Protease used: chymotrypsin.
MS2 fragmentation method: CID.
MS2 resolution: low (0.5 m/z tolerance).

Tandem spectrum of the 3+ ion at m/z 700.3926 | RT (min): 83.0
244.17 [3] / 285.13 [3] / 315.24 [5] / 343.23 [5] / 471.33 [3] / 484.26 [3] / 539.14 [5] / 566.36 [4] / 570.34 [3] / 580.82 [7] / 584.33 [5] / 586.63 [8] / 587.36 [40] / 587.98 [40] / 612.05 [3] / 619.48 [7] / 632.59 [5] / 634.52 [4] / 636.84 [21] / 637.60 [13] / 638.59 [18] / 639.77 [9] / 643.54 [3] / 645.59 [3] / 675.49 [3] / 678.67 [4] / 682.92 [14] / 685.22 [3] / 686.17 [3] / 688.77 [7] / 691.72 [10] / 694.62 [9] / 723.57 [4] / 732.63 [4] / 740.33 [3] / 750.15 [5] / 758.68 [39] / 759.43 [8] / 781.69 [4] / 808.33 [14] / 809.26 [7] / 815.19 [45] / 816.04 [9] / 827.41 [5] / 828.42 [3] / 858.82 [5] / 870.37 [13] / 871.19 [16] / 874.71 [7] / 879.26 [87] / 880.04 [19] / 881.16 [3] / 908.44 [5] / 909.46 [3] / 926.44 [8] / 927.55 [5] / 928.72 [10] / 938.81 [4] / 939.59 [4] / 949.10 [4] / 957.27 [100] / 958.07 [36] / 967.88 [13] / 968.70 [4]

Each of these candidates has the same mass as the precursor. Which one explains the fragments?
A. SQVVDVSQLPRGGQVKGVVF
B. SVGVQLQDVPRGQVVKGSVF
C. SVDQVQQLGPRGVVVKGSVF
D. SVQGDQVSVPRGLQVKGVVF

B. Matched fragment ions of the b and y series: 2 for A, 20 for B, 7 for C and 3 for D.

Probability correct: 99%
Peak assignments: 957.27: y18^2+, 879.26: y16^2+, 815.19: y15^2+, 587.36: y11^2+, 758.68: y14^2+, 636.84: y12^2+, 638.59: y18^3+, 682.92: b13^2+, 967.88: b19^2+, 928.72: y17^2+, 926.44: b9, 908.44: b9-18, 343.23: b4, 827.41: b8, 584.33: b6, 927.55: b9 iso1, 566.36: b6-18, 471.33: b5, 244.17: b3, 828.42: b8 iso1